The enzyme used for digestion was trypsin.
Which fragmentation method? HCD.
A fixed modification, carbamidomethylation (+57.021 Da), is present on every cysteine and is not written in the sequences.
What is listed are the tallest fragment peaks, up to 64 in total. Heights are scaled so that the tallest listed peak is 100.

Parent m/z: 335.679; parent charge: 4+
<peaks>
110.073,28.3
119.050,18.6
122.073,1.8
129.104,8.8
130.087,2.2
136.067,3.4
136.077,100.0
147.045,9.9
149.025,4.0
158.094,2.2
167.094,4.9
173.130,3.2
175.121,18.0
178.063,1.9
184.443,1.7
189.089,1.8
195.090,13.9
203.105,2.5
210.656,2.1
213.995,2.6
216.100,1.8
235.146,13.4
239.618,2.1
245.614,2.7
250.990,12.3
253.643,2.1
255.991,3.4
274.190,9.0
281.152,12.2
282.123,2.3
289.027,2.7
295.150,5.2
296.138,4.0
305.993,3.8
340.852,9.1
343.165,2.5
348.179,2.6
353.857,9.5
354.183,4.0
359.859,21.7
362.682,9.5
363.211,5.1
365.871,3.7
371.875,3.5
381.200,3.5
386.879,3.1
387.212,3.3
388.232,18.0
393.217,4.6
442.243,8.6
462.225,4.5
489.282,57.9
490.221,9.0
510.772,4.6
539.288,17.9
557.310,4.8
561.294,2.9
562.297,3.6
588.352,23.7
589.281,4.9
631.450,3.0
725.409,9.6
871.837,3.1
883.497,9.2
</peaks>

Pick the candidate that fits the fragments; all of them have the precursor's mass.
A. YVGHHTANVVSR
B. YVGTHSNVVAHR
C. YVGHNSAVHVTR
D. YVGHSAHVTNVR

The answer is D. Matched ions (b and y): 6 for A, 5 for B, 6 for C and 12 for D.

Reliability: near certain
Annotated peaks: 175.121 (y1) | 274.190 (y2) | 388.232 (y3) | 489.282 (y4) | 588.352 (y5) | 725.409 (y6) | 363.211 (y6^2+) | 883.497 (y8) | 442.243 (y8^2+) | 510.772 (y9^2+) | 340.852 (y9^3+) | 539.288 (y10^2+) | 359.859 (y10^3+) | 158.094 (y1-NH3) | 235.146 (a2) | 167.094 (int. GH-CO) | 195.090 (int. GH) | 216.100 (int. TN) | 282.123 (int. GHS) | 296.138 (int. HSA) | 110.073 (imm(H)) | 136.077 (imm(Y))